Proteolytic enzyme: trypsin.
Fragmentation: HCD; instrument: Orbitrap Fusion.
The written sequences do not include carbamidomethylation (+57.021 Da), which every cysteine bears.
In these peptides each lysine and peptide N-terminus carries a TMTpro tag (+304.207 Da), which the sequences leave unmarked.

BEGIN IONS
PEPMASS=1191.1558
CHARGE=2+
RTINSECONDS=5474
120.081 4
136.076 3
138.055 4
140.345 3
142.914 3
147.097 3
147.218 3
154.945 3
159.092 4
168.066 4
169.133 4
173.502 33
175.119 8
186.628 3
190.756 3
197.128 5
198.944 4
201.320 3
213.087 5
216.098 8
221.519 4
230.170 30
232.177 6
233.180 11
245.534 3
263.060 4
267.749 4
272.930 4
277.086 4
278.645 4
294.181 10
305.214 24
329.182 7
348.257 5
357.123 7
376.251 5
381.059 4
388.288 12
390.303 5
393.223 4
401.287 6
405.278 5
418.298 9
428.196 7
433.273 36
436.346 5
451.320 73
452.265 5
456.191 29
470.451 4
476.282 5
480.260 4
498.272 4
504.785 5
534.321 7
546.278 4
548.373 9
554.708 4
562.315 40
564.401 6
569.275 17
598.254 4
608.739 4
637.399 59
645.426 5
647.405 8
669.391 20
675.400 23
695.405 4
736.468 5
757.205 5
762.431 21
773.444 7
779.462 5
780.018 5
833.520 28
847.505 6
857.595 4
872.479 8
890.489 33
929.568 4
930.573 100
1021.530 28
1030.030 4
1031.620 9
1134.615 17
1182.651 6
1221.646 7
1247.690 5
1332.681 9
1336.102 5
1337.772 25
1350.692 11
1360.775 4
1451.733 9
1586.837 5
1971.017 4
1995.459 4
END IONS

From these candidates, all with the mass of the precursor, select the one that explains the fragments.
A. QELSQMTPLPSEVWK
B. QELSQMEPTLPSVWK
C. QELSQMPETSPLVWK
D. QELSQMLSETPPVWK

Choose D, QELSQMLSETPPVWK. Ion matches (b and y): 10 for A, 10 for B, 10 for C and 18 for D.

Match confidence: 0.99
Annotated peaks: 159.09 -> imm. W; 169.13 -> internal PV-28; 197.13 -> internal PV; 216.10 -> internal SQ; 294.18 -> internal PPV; 305.21 -> intact tag; 329.18 -> internal LSQ; 405.28 -> a1; 433.27 -> b1; 451.32 -> y1; 480.26 -> internal PPVW; 534.32 -> a2; 562.32 -> b2; 637.40 -> y2; 647.41 -> a3; 675.40 -> b3; 736.47 -> y3; 762.43 -> b4; 833.52 -> y4; 872.48 -> b5-18; 890.49 -> b5; 930.57 -> y5; 1021.53 -> b6; 1031.62 -> y6; 1134.62 -> b7; 1182.65 -> p-17^2; 1221.65 -> b8; 1247.69 -> y8; 1332.68 -> b9-18; 1350.69 -> b9; 1360.78 -> y9; 1451.73 -> b10